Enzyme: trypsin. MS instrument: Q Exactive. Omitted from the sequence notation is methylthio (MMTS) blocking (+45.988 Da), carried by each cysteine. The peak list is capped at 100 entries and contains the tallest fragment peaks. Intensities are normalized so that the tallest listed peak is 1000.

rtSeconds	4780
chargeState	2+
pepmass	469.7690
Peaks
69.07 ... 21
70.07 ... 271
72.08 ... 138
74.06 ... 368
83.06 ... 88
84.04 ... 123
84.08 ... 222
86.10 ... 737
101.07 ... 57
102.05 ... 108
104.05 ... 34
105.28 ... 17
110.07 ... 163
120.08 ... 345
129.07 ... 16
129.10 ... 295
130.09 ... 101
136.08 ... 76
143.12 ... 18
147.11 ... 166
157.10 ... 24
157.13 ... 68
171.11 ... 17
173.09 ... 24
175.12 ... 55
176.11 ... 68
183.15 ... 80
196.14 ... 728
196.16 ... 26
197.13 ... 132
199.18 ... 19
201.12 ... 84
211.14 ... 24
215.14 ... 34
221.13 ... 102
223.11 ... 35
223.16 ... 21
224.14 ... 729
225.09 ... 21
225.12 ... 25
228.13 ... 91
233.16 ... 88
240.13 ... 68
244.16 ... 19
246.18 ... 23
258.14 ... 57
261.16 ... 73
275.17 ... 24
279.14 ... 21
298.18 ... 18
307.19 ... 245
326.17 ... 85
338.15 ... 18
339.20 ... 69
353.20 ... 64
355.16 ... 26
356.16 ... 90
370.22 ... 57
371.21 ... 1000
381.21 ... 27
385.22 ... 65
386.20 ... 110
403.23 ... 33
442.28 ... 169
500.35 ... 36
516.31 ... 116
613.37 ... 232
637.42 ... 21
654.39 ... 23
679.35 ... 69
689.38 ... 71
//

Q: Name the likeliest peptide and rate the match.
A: (pyro)-QLTPLQQK
Confidence: very high
Other candidates: none in contention

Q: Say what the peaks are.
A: 147.11 y1 +K | 275.17 y2 +Q | 403.23 y3 +Q | 516.31 y4 +L | 613.37 y5 +P | 307.19 y5++ | 225.12 b2 +(pyro)-QL | 326.17 b3 +T | 129.10 y1-H2O | 130.09 y1-NH3 | 258.14 y2-NH3 | 385.22 y3-H2O | 386.20 y3-NH3 | 84.04 a1 | 197.13 a2 | 298.18 a3 | 339.20 internal PLQ | 70.07 Imm-P | 74.06 Imm-T | 84.08 Imm-K-NH3 | 86.10 Imm-L/I | 101.07 Imm-Q

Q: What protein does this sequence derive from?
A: 25S rRNA (adenine(645)-N(1))-methyltransferase (RRP8, P38961), residues 109 to 116.

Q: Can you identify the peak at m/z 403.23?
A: m/z 403.23 is due to y3, that is, the last 3 residues (QQK), charge 1+.